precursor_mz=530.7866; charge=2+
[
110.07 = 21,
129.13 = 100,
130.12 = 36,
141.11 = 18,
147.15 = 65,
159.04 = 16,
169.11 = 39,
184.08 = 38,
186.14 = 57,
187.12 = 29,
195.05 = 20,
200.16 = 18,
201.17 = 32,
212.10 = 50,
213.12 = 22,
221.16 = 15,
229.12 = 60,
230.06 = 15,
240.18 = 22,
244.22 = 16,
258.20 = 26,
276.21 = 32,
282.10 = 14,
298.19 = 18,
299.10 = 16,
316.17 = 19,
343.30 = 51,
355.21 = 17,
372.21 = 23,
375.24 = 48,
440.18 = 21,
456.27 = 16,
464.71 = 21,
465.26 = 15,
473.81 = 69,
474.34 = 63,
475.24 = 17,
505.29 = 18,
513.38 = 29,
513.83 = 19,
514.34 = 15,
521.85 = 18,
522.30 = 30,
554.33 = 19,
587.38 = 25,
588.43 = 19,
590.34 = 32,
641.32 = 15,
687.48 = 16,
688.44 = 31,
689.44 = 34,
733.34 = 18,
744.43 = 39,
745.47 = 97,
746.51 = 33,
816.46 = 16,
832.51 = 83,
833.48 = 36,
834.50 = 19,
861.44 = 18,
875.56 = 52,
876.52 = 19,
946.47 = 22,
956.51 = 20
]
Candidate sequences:
- NNSGTLVVEK	very strong, 99%
Modified residues: none
Theoretical neutral mass: 1059.5560 Da
Mass error: +2.5 ppm
Intensity explained: 50%
Backbone bonds with an ion: 9 of 9
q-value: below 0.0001
From protein: UvrABC system protein A (uvrA, A9A4M2)
Neutral mass: 1059.559 Da
Residues whose order the peaks leave open: none
Labelled peaks:
| m/z | ion |
|---|---|
| 129.13 | y1-H2O |
| 147.15 | y1 |
| 201.17 | a2 |
| 212.10 | b2-NH3 |
| 229.12 | b2 |
| 258.20 | y2-H2O |
| 276.21 | y2 |
| 298.19 | b3-H2O |
| 316.17 | b3 |
| 355.21 | b4-H2O |
| 375.24 | y3 |
| 456.27 | y4-H2O or b5-H2O |
| 473.81 | y9^2 |
| 474.34 | y4 |
| 475.24 | y4 13C |
| 521.85 | prec-H2O^2 |
| 587.38 | y5 |
| 688.44 | y6 |
| 745.47 | y7 |
| 746.51 | y7 13C |
| 832.51 | y8 |
| 833.48 | y8 13C |
| 946.47 | y9 |

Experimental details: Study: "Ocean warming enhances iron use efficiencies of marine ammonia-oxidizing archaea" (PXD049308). The sample was sourced from Nitrosopumilus maritimus SCM1. Digestion enzyme: trypsin. Source instrument: Orbitrap Fusion. Fragment m/z values are accurate only to about 0.5.